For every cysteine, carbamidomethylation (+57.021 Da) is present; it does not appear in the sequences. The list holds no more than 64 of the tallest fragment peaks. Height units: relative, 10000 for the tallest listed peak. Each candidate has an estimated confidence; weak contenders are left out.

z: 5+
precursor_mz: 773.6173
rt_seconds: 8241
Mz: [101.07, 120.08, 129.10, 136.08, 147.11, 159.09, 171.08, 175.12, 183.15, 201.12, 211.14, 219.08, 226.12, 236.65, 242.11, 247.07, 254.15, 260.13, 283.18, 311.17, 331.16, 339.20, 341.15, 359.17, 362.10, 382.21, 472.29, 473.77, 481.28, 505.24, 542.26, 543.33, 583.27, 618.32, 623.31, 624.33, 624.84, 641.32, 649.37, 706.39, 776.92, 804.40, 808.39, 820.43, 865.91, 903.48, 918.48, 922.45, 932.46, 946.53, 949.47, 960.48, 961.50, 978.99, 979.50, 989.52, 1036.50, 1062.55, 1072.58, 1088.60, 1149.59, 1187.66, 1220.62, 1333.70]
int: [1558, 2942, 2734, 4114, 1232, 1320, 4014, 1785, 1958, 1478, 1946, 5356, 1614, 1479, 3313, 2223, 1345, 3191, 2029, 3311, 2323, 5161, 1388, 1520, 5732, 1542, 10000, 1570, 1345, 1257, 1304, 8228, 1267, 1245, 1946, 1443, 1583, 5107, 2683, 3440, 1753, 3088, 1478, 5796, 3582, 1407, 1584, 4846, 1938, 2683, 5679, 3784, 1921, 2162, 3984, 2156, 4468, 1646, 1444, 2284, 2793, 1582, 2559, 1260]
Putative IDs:
1. TSAAPGGVPLQPQDLEFTKLPNGLVIASLENYAPLSR: highly likely, 90%
Mods: none | Elemental formula: C174H279N45O54 | Explained intensity: 60% | Protein: Cytochrome b-c1 complex subunit 2, mitochondrial (Uqcrc2, Q9DB77) | Stretches of unproven order: T1-A3, P5-G7, P9-V25, P34-S36
Ion assignments:
- y4, 472.29
- y5, 543.33
- y7, 820.43
- y8, 949.47
- int(PLQ), 339.20
- b8, 641.32
- Y immonium, 136.08
- b2-18, 171.08
- b19-18^2, 960.48
- y6, 706.39
- b3-18, 242.11
- int(PGGV), 311.17
- b3, 260.13
- F immonium, 120.08
- y10, 1149.59
- y11, 1220.62
- b4, 331.16
- int(PL-28), 183.15
- int(PL), 211.14
- b8-18, 623.31
- y8-17, 932.46
- b11-18, 961.50
- y1, 175.12
- y9, 1062.55
- int(QP), 226.12
- Q immonium, 101.07
- int(LPNG), 382.21
- y4^2, 236.65
- int(SL), 201.12
- int(PQD), 341.15
- int(GVP), 254.15
- int(PNGLV), 481.28
- b7, 542.26
- int(PQDLE), 583.27
- y12, 1333.70

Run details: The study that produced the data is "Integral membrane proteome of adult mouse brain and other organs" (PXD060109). Origin (species): Mus musculus. Sample conditions: genotype: wild type; material: heart; extract: integral membrane fraction (carbonate-extracted); time: adult. Proteins were proteolysed with trypsin.